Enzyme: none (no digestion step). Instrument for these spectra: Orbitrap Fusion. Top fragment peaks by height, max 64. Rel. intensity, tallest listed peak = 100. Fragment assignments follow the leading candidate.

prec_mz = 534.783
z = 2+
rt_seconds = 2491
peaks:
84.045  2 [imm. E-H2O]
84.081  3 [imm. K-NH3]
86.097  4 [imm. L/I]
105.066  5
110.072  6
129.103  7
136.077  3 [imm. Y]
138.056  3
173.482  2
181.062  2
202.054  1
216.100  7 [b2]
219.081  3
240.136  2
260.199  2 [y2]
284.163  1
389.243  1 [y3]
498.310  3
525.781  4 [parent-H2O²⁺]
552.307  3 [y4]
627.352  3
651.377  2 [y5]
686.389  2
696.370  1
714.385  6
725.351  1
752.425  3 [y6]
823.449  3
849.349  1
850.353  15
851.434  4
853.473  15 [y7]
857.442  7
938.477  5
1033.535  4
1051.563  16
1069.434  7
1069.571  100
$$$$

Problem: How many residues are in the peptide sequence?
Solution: 9 amino acid residues.

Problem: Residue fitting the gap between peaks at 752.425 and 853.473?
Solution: Peak-to-peak difference 101.048; matches threonine (T), residue mass 101.048.

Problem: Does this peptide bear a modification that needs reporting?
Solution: No modifications to list.

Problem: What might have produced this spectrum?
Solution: SQTTVYEKL [very high, 99%]
Further peaks fit a co-eluting peptide: RILDESHSI, 2+, precursor 535.29. Ions: 498.310 = b4, 627.352 = b5, 714.385 = b6, 938.477 = b8